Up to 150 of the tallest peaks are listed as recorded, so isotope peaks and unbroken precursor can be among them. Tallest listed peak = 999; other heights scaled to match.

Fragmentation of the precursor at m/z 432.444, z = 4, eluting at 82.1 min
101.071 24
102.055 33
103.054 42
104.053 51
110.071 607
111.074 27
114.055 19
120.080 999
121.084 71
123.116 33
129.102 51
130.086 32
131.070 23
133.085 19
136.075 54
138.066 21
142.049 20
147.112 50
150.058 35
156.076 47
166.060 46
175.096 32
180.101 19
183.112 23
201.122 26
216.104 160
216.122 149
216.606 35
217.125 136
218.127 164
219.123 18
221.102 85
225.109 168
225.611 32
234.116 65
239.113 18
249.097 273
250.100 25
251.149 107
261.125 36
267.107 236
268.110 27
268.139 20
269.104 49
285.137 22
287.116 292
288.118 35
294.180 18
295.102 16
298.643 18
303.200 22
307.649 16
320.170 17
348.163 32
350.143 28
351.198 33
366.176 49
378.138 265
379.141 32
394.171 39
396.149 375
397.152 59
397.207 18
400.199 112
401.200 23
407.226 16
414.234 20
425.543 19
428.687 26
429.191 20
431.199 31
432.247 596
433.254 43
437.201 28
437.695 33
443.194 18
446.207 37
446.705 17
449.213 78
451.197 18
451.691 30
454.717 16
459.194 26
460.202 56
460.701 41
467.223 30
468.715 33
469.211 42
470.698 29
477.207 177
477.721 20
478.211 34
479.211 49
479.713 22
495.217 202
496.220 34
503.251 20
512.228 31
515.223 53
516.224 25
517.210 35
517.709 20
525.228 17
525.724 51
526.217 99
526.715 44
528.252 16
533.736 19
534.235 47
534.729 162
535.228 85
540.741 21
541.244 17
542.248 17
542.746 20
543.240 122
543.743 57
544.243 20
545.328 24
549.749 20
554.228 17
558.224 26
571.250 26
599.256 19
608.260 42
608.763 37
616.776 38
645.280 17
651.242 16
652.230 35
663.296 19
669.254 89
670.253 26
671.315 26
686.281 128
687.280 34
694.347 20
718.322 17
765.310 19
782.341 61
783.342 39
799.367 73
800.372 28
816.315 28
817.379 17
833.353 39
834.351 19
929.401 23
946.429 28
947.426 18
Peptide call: EHEVFQRDGNDLHM, 99%
Mods: none
Monoisotopic mass: 1725.7529 Da
Interpreted peaks: 120.080 = Imm-F, 110.071 = Imm-H, 396.149 = b3+, 287.116 = y2+, 249.097 = b2-H2O+, 378.138 = b3-H2O+, 267.107 = b2+, 495.217 = b4+, 477.207 = b4-H2O+, 534.729 = y9-NH3++, 543.240 = y9++, 400.199 = y3+, 251.149 = LH internal, 535.228 = y9-NH3++ isotope, 121.084 = Imm-F isotope, 397.152 = b3+ isotope, 543.743 = y9++ isotope, 515.223 = y4+, 104.053 = Imm-M, 479.211 = y8++, 269.104 = y2-H2O+, 366.176 = HEV internal, 534.235 = y9-H2O++, 608.260 = y10-NH3++, 616.776 = y10++, 608.763 = y10-NH3++ isotope, 150.058 = y1+, 288.118 = y2+ isotope, 478.211 = b4-H2O+ isotope, 496.220 = b4+ isotope, 102.055 = a1+, 379.141 = b3-H2O+ isotope, 348.163 = HEV-H2O internal, 512.228 = b8-H2O++, 467.223 = a4+, 470.698 = y8-NH3++, 111.074 = Imm-H isotope, 268.110 = b2+ isotope, 250.100 = b2-H2O+ isotope, 516.224 = y4+ isotope, 101.071 = Imm-Q, 401.200 = y3+ isotope, 479.713 = y8++ isotope, 540.741 = b9-H2O++, 549.749 = b9++, 544.243 = y9++ 2nd isotope, 443.194 = b11+++, 239.113 = a2+, 541.244 = b9-H2O++ isotope, 454.717 = b7-H2O++

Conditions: The sample under study is from Homo sapiens. Sample conditions: material: colorectal tissue, microdissected cells (FFPE); clinical group: adenoma. These are HCD spectra.